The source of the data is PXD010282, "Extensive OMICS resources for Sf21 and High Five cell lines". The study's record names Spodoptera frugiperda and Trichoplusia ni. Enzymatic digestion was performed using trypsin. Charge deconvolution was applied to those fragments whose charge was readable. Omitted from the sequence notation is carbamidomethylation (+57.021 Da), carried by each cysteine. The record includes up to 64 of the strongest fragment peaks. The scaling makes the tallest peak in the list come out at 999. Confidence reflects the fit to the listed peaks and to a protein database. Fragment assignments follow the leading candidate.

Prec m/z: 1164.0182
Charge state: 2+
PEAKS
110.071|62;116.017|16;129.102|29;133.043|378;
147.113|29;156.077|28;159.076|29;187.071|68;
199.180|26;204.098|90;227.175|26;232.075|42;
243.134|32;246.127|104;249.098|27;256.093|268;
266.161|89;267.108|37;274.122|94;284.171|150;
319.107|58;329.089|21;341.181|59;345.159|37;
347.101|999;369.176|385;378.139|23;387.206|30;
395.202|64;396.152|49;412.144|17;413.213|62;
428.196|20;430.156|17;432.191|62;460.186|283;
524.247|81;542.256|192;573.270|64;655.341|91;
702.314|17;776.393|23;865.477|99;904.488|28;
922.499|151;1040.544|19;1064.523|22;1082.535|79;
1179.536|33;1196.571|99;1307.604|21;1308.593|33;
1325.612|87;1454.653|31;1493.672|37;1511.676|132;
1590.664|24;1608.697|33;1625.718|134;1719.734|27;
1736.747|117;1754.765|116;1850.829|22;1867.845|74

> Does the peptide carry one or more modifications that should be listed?
No reportable modification.

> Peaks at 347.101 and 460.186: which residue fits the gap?
The spacing of 113.085 matches leucine or isoleucine (L/I), whose residue mass is 113.084.

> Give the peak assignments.
147.113 -> y1 +K, 284.171 -> y2 +H, 413.213 -> y3 +E, 542.256 -> y4 +E, 655.341 -> y5 +I, 865.477 -> y7 +PL, 922.499 -> y8 +G, 1082.535 -> y9 +C, 1196.571 -> y10 +N, 1325.612 -> y11 +E, 1454.653 -> y12 +E, 1511.676 -> y13 +G, 1625.718 -> y14 +N, 1754.765 -> y15 +E, 1867.845 -> y16 +I, 187.071 -> b2 +DA, 347.101 -> b3 +C, 460.186 -> b4 +I, 573.270 -> b5 +I, 702.314 -> b6 +E, 129.102 -> y1-18, 266.161 -> y2-18, 395.202 -> y3-18, 524.247 -> y4-18, 904.488 -> y8-18, 1064.523 -> y9-18, 1179.536 -> y10-17, 1307.604 -> y11-18, 1308.593 -> y11-17, 1493.672 -> y13-18, 1608.697 -> y14-17, 1736.747 -> y15-18, 1850.829 -> y16-17, 329.089 -> b3-18, 159.076 -> a2, 319.107 -> a3, 432.191 -> a4, 199.180 -> internal II-28, 227.175 -> internal II, 232.075 -> internal AC, 243.134 -> internal IE, 246.127 -> internal CI-28, 249.098 -> internal EH-18, 267.108 -> internal EH, 274.122 -> internal CI, 345.159 -> internal ACI, 378.139 -> internal EEH-18, 387.206 -> internal CII, 396.152 -> internal EEH, 428.196 -> internal CGPL, 430.156 -> internal ENGE, 110.071 -> immonium H, 133.043 -> immonium C(cam)

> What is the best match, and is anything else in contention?
1) DACIIENGEENCGPLIEEHK, 99%

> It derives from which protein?
Cytochrome c oxidase copper chaperone (SFRICE_022605, A0A2H1WXW4, Spodoptera frugiperda), residues 41 to 60.

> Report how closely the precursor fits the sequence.
The calculated m/z is 1164.0176, so the error is +0.6 ppm.

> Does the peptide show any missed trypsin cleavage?
The peptide contains none.

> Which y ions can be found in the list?
y1, y2, y3, y4, y5, y7, y8, y9, y10, y11, y12, y13, y14, y15 and y16.